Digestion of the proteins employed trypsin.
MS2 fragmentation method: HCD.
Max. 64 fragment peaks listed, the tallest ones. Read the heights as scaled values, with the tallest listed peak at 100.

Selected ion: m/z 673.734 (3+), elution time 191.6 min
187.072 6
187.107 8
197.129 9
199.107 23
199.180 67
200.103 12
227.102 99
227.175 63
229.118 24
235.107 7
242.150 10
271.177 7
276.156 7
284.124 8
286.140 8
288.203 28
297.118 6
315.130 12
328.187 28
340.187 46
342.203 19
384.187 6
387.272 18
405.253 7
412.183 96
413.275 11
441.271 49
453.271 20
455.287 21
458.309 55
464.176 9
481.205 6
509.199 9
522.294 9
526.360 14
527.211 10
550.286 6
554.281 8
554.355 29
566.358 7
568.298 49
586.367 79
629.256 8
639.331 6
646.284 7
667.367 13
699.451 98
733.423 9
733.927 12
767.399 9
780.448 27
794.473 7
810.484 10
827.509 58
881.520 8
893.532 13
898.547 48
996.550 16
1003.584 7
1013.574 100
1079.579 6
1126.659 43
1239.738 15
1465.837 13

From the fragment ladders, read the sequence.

The precursor appears at m/z 673.734 with charge 3+; its neutral mass is 2018.180 Da.

y series read C-terminus first; origin at water plus a proton (19.018):
y2 288.203: +269.185 = a gap, perhaps L/I + R
y3 387.272: +99.069 = V
y4 458.309: +71.037 = A
y5 586.367: +128.058 = Q
y6 699.451: +113.084 = L/I
y7 827.509: +128.058 = Q
y8 898.547: +71.038 = A
y9 1013.574: +115.027 = D
y10 1126.659: +113.085 = L/I
y11 1239.738: +113.079 = L/I
y13 1465.837: +226.099 = a gap, perhaps E + P
Delta (MH+ - last y): 553.35 = an open gap

b ladder as read from the N-terminus, with a proton (1.007) as the base:
b2 227.175: +226.168 = maybe L/I + L/I
b4 455.287: +228.112 = a gap, perhaps D + L/I, or E + V, or M + P
b5 554.355: +99.068 = V
b7 780.448: +226.093 = a gap, perhaps E + P
b8 893.532: +113.084 = L/I

Partial sequence: [gap 226.168][gap 228.112]V[gap 226.093]LLDAQLQAV[gap 269.185]. Each L may be isoleucine.

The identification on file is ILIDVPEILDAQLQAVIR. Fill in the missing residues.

The gap of 226.168 is IL, calculated 226.168.
The gap of 228.112 is ID, calculated 228.111.
The gap of 226.093 is PE, calculated 226.095.
The gap of 269.185 is IR, calculated 269.185.
Its calculated mass is 2018.178 Da, and the precursor gives 2018.180.

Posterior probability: 0.99
Peak labels:
* 187.072 = internal-DA
* 197.129 = internal-VP
* 199.107 = internal-PE-CO
* 199.180 = a2
* 200.103 = internal-AQ
* 227.102 = internal-PE
* 227.175 = b2
* 229.118 = internal-ID
* 242.150 = internal-QL
* 271.177 = y2-NH3
* 288.203 = y2
* 315.130 = internal-DAQ
* 328.187 = internal-IDV
* 340.187 = internal-PEI
* 342.203 = internal-LID
* 387.272 = y3
* 441.271 = internal-LIDV
* 453.271 = internal-PEIL
* 455.287 = b4
* 458.309 = y4
* 526.360 = a5
* 554.355 = b5
* 568.298 = internal-PEILD
* 586.367 = y5
* 639.331 = internal-PEILDA
* 699.451 = y6
* 733.423 = y13^2
* 733.927 = y13^2 13C
* 780.448 = b7
* 810.484 = y7-NH3
* 827.509 = y7
* 881.520 = y8-NH3
* 893.532 = b8
* 898.547 = y8
* 996.550 = y9-NH3
* 1013.574 = y9
* 1126.659 = y10
* 1239.738 = y11
* 1465.837 = y13